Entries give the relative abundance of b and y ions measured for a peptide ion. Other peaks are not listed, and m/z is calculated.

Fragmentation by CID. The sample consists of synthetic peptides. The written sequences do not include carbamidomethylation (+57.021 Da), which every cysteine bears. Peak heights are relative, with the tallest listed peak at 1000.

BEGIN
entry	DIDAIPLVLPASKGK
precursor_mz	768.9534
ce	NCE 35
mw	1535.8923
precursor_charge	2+
(229.118, 20) b2,(344.145, 100) b3,
(415.182, 270) b4,(505.324, 50) y10(2+),
(528.266, 100) b5,(561.866, 20) y11(2+),
(587.351, 70) y6,(597.384, 40) y12(2+),
(654.898, 30) y13(2+),(700.435, 60) y7,
(711.440, 40) y14(2+),(799.504, 30) y8,
(837.472, 30) b8,(950.556, 20) b9,
(1009.640, 1000) y10,(1122.724, 20) y11
END

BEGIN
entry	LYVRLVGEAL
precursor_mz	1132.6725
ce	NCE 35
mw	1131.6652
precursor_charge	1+
(376.223, 20) b3,(532.324, 140) b4,
(601.356, 10) y6,(645.408, 60) b5,
(744.477, 40) b6,(757.457, 40) y7,
(801.498, 100) b7,(856.525, 60) y8,
(930.541, 1000) b8,(1001.578, 210) b9,
(1019.588, 1000) y9
END

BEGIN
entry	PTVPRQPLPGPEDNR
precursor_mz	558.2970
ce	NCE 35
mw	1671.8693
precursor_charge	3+
(199.108, 30) b2,(289.162, 170) y2,
(298.176, 50) b3,(315.646, 40) y5(2+),
(340.198, 20) b6(2+),(388.724, 70) b7(2+),
(392.683, 410) y7(2+),(404.189, 10) y3,
(445.266, 500) b8(2+),(449.225, 10) y8(2+),
(493.793, 50) b9(2+),(497.751, 30) y9(2+),
(522.303, 90) b10(2+),(533.231, 20) y4,
(551.330, 20) b5,(630.284, 60) y5,
(635.351, 10) b12(2+),(639.831, 20) y11(2+),
(679.389, 70) b6,(687.306, 60) y6,
(688.357, 1000) y12(2+),(692.865, 250) b13(2+),
(737.892, 200) y13(2+),(784.358, 940) y7,
(788.416, 150) y14(2+),(889.525, 220) b8
END

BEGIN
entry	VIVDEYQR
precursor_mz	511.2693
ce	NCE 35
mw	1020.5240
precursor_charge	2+
(175.119, 20) y1,(213.160, 270) b2,
(303.178, 20) y2,(312.228, 70) b3,
(405.193, 80) y6(2+),(427.255, 30) b4,
(461.735, 30) y7(2+),(466.241, 60) y3,
(556.298, 30) b5,(595.283, 60) y4,
(710.310, 320) y5,(719.361, 20) b6,
(809.379, 1000) y6,(847.420, 40) b7,
(922.463, 20) y7
END

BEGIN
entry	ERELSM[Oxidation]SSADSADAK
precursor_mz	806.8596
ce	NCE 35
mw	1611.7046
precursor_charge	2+
(286.151, 40) b2,(333.177, 200) y3,
(404.214, 90) y4,(415.194, 40) b3,
(425.192, 20) b7(2+),(491.246, 380) y5,
(528.278, 30) b4,(561.740, 20) b10(2+),
(606.273, 290) y6,(615.310, 30) b5,
(664.288, 220) y13(2+),(677.310, 200) y7,
(698.288, 20) b13(2+),(733.807, 20) b14(2+),
(742.338, 100) y14(2+),(762.345, 100) b6,
(764.342, 410) y8,(849.377, 30) b7,
(851.374, 670) y9,(936.409, 30) b8,
(998.410, 300) y10,(1007.446, 30) b9,
(1085.442, 1000) y11,(1122.473, 160) b10,
(1198.526, 350) y12,(1280.542, 20) b12,
(1327.568, 360) y13,(1395.569, 70) b13
END

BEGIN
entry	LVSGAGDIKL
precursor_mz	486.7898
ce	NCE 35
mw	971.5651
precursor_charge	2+
(213.160, 280) b2,(260.197, 70) y2,
(300.192, 40) b3,(357.213, 10) b4,
(373.281, 90) y3,(380.714, 40) y8(2+),
(421.243, 160) b9(2+),(428.250, 60) b5,
(430.248, 30) y9(2+),(545.329, 70) y5,
(600.299, 70) b7,(616.366, 20) y6,
(673.388, 70) y7,(713.383, 130) b8,
(760.420, 1000) y8,(841.478, 110) b9,
(859.488, 20) y9
END